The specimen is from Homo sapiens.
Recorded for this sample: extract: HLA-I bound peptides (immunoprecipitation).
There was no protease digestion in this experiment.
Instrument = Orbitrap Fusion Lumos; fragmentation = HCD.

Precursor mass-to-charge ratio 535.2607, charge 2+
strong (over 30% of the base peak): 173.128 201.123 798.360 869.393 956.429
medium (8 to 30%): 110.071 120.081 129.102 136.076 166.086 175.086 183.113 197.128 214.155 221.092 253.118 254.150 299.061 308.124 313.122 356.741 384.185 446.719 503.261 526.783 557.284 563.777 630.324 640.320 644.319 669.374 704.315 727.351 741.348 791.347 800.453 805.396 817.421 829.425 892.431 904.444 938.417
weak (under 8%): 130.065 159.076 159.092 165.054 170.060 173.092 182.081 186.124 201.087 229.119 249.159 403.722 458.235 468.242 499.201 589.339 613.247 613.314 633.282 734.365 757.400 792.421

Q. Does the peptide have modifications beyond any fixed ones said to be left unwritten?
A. Yes, modified as follows: oxidation on M8.

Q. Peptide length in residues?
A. Number of residues: 9.

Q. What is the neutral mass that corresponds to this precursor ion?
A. M = (m/z − 1.00728) × 2 = 1068.507 Da.

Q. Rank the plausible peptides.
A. ISAGKNWM[Oxidation]F, probability 99%

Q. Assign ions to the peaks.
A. y8 = 956.429, y7 = 869.393, a2 = 173.128, b2 = 201.123, y6 = 798.360, imm F = 120.081, y1 = 166.086, y8-CH4SO = 892.431, b2-H2O = 183.113, y7-CH4SO = 805.396, p-CH4SO^2 = 503.261, y2 = 313.122, y8-H2O = 938.417, b3-H2O = 254.150, y6-CH4SO = 734.365, int(SA) = 159.076, y4 = 613.247, y3 = 499.201, b7 = 757.400, int(GK) = 186.124, imm W = 159.092

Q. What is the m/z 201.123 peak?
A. That peak, m/z 201.123, is b2: the first 2 residues (IS), charge 1+.

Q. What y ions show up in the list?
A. y1, y2, y3, y4, y6, y7 and y8.

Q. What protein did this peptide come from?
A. Calcium homeostasis endoplasmic reticulum protein (CHERP, Q8IWX8), residues 173 to 181.

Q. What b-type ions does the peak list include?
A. b2 and b7.